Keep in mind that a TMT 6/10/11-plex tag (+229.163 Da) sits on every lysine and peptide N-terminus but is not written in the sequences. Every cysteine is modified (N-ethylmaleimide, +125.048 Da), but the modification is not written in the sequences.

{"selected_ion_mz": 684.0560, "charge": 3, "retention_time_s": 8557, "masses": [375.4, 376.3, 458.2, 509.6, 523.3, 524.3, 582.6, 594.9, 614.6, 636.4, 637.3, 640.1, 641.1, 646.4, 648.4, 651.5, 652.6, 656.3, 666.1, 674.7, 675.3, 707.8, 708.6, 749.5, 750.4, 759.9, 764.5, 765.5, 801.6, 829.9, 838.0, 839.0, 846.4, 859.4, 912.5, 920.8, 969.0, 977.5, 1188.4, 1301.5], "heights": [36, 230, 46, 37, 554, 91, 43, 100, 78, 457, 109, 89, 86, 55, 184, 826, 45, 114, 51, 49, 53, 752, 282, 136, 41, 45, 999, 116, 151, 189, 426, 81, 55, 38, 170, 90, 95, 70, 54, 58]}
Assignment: GYDAPLCNLILFK
Posterior probability: 99%
Modifications: only the fixed ones; Chemical formula: C91[13C]8H154N18[15N]2O24S; Theoretical neutral mass: 2049.1375 Da; Error: +4.2 ppm; Intensity explained: 69%; Bond coverage: 6 of 12; Protein match: Long-chain-fatty-acid--CoA ligase 4 (Acsl4, Q9QUJ7); Protein's organism: Mus musculus; Measured neutral mass: 2049.146 Da
What each peak is: b11 2+ 764.5 | b9 2+ 651.5 | b10 2+ or y9 2+ 707.8 | y2 523.3 | y3 636.4 | b12 2+ 838.0 | y1 376.3 | y4 749.5 | y3 iso1 637.3 | b8 2+ 594.9 | y2 iso1 524.3 | b9 1301.5 | b6 846.4 | b8 1188.4 | y4 iso1 750.4 | y4 2+ 375.4

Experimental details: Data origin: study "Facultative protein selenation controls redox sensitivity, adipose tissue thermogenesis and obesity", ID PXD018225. The sample was taken from Mus musculus. Enzymatic digestion was performed using trypsin. Instrument used: LTQ Orbitrap Velos. Fragmentation used: CID. Low-resolution MS/MS; allow 0.5 m/z on fragment masses.